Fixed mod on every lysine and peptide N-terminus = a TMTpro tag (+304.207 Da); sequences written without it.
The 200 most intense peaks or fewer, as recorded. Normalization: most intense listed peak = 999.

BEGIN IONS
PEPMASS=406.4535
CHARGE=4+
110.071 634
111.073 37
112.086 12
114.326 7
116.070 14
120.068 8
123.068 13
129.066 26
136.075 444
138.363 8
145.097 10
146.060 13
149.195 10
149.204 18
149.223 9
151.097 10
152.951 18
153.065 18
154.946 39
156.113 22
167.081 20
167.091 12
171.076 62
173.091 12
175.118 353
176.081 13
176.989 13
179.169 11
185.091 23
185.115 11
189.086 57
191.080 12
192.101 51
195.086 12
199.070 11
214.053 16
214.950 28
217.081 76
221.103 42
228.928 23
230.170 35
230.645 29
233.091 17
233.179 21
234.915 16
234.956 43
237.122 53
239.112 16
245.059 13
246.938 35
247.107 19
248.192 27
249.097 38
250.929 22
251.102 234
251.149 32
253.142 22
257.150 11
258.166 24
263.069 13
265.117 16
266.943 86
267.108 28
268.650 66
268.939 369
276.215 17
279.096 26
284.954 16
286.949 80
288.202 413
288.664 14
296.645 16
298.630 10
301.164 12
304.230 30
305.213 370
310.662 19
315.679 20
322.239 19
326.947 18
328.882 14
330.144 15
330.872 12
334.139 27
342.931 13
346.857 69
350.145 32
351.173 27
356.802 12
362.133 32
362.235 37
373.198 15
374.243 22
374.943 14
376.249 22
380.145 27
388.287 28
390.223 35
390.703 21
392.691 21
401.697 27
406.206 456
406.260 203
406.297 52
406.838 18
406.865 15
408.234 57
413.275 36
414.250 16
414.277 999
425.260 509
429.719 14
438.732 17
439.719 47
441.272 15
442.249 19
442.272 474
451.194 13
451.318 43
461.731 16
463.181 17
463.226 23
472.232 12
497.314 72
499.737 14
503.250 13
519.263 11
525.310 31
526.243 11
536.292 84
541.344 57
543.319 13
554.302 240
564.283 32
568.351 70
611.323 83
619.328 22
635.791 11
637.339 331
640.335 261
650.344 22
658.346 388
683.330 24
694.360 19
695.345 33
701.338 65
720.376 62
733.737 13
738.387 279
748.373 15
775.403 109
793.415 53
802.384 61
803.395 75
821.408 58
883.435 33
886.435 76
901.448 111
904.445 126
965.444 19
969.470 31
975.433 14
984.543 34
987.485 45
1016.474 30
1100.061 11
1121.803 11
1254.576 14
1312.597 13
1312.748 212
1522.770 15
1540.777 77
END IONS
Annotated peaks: 414.277: a1, 110.071: H immonium, 425.260: y3, 442.272: b1, 136.075: Y immonium, 288.202: y2, 658.346: b3, 305.213: intact tag, 175.118: y1, 637.339: y5-64, 738.387: y6-64, 640.335: b3-18, 554.302: y4, 251.102: internal N(deam)Y-28, 904.445: b5-18, 901.448: y7-64, 536.292: y4-18, 217.081: internal TN(deam), 803.395: b4-18, 268.650: y4-18^2+, 701.338: y5, 802.384: y6, 821.408: b4, 189.086: internal TN(deam)-28, 408.234: y3-17, 237.122: internal YT-28, 793.415: a4, 249.097: internal EH-18, 111.073: H immonium iso1, 251.149: internal HI, 362.133: internal TN(deam)Y-18, 525.310: b2-18, 1016.474: y8-64, 267.108: internal EH, 351.173: y5^2+, 380.145: internal TN(deam)Y, 401.697: y6^2+, 279.096: internal N(deam)Y, 683.330: y5-18, 392.691: y6-18^2+, 247.107: internal YT-18, 965.444: y7, 239.112: internal EH-28, 265.117: internal YT, 461.731: b5^2+, 543.319: b2, 112.086: R-17 immonium, 199.070: internal TN(deam)-18, 526.243: b6-18^2+
Match: HTN(deam)YTM(ox)EHIR - 50%; or HTN(deam)YTM(ox)EHLR - 50%
Leucine and isoleucine cannot be told apart here.
Measured neutral mass: 1621.785 Da

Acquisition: Sample: Mus musculus. Conditions of this sample: strain: C57BL/6J; genotype: wild type; mixed in run: ages 6, 15, 24 and 30 months. The digest was prepared with trypsin. Instrument: Orbitrap Fusion Lumos.